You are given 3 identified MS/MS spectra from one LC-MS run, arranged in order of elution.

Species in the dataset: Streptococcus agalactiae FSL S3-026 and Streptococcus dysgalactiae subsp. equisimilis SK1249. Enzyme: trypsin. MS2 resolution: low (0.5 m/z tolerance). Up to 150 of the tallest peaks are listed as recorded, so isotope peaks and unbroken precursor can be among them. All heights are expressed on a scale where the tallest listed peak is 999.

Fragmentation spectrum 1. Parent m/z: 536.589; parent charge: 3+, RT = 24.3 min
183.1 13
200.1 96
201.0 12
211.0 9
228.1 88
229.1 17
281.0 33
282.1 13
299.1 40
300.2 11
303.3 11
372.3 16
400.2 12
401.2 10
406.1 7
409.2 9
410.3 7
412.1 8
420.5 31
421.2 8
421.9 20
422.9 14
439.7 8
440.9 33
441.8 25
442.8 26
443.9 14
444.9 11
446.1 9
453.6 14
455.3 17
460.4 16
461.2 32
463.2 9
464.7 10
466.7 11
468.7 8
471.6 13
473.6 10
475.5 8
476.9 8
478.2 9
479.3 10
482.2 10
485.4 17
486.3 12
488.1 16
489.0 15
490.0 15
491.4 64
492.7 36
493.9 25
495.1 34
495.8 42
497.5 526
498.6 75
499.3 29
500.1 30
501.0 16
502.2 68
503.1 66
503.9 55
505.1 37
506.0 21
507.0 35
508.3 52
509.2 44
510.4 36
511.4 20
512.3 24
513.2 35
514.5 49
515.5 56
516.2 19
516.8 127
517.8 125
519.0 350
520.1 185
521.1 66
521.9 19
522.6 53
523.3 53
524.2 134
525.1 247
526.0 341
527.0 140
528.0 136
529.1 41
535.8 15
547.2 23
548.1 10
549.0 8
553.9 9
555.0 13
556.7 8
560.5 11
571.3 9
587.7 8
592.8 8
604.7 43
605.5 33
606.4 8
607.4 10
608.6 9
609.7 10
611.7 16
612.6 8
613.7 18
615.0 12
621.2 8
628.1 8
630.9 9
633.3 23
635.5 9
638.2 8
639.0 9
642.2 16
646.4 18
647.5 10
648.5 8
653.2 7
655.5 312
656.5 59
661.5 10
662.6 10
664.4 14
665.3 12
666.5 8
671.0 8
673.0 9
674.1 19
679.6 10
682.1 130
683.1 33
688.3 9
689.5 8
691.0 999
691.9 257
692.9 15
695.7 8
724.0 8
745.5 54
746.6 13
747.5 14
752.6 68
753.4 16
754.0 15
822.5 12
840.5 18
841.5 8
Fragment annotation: 200.1 [a2+], 228.1 [b2+], 299.1 [b3+], 440.9 [y7++], 519.0 [y4+], 547.2 [y9++], 604.7 [y10++], 655.5 [y11++], 682.1 [y12-H2O++], 691.0 [y12++]
Call: NLATDNVHHSENTR (99%)
Formula: C64H102N24O25 | Calculated monoisotopic mass: 1606.7448 Da | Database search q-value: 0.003

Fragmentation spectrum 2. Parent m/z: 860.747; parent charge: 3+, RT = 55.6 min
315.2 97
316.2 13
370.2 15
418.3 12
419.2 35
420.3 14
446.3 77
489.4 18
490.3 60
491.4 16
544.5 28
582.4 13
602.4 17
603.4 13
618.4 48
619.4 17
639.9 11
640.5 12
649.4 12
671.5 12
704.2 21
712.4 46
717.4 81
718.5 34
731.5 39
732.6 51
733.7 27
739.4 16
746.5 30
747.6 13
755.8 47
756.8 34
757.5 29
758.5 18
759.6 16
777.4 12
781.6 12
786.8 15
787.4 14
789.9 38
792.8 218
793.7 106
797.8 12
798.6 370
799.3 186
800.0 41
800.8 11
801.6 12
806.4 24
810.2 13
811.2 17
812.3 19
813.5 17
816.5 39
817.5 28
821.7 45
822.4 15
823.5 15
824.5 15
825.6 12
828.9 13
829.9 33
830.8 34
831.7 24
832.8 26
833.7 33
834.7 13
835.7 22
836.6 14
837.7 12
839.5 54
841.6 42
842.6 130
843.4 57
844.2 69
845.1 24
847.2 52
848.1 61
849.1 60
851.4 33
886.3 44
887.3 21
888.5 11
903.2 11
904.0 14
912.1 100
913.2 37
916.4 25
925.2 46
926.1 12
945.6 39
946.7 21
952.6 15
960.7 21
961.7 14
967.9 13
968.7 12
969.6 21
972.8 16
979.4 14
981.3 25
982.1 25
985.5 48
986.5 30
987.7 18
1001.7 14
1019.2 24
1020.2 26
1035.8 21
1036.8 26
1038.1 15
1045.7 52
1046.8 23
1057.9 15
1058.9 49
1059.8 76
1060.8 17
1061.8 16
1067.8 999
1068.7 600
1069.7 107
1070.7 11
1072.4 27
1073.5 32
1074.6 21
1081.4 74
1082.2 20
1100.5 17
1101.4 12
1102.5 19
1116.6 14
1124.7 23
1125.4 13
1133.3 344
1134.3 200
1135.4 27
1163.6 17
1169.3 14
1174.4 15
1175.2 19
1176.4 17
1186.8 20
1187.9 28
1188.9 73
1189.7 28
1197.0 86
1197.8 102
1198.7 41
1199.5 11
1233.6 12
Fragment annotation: 315.2 [b3+], 419.2 [y3+], 446.3 [b4+], 490.3 [y4+], 491.4 [y4+ M+1], 618.4 [y5+], 619.4 [y5+ M+1], 731.5 [y6+], 757.5 [b7+], 758.5 [b7+ M+1], 792.8 [y21-H2O+++ or y21-NH3+++], 798.6 [y21+++], 842.6 [y7-NH3+], 843.4 [y7-NH3+ M+1], 912.1 [y16++], 960.7 [y8+], 961.7 [y8+ M+1], 1067.8 [y19++], 1133.3 [y20++], 1197.0 [y21++]
Call: SVQMPTLEDDGKGNM[Oxidation]TQIQAPFR via the M+1 peak (95%)
Formula: C108H175N31O38S2 | Calculated monoisotopic mass: 2578.2156 Da

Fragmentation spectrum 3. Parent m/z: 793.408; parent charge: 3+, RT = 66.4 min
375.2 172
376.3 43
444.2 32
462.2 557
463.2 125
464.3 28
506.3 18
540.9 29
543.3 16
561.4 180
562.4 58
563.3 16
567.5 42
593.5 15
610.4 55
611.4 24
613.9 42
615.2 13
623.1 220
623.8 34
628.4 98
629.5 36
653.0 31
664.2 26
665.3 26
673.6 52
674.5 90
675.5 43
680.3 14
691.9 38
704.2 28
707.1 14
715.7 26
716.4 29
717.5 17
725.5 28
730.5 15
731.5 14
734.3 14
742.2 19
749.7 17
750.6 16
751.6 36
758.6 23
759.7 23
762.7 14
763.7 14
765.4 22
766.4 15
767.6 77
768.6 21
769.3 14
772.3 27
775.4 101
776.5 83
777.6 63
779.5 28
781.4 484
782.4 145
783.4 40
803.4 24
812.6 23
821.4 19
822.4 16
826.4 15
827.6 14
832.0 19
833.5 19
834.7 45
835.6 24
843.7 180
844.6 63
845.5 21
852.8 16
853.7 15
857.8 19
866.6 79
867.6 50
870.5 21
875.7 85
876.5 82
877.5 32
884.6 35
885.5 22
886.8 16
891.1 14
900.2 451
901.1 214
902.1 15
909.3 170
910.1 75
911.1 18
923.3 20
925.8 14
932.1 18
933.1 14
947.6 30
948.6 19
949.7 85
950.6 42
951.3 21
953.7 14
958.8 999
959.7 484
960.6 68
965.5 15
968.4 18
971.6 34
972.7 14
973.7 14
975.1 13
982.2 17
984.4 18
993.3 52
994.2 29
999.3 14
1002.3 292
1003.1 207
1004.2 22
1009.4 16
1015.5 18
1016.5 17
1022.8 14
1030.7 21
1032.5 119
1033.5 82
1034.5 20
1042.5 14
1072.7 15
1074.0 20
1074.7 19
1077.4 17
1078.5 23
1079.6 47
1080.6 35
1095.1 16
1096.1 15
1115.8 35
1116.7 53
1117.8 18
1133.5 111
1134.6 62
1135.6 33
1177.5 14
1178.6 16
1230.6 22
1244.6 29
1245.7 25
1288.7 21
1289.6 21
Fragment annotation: 375.2 [y3+], 376.3 [y3+ M+1], 444.2 [y4-H2O+], 462.2 [y4+], 463.2 [y4+ M+1], 561.4 [y5+], 562.4 [y5+ M+1], 623.1 [y12++], 628.4 [b6+], 629.5 [b6+ M+1], 674.5 [y6+], 675.5 [y6+ M+1], 775.4 [y7+], 843.7 [b17-H2O++], 875.7 [y17++], 876.5 [y8+], 877.5 [y8+ M+1], 900.2 [b18-H2O++], 909.3 [b18++], 947.6 [y9+], 948.6 [y9+ M+1], 949.7 [b19-H2O++], 958.8 [b19++], 1002.3 [b20++], 1032.5 [b10+], 1033.5 [b10+ M+1], 1133.5 [b11+], 1134.6 [b11+ M+1], 1230.6 [b12+], 1244.6 [y12+], 1245.7 [y12+ M+1]
Call: VSLNTISEGMTPEAATTIVSPMK via the M+1 peak (99%)
Formula: C101H173N25O36S2 | Calculated monoisotopic mass: 2376.1916 Da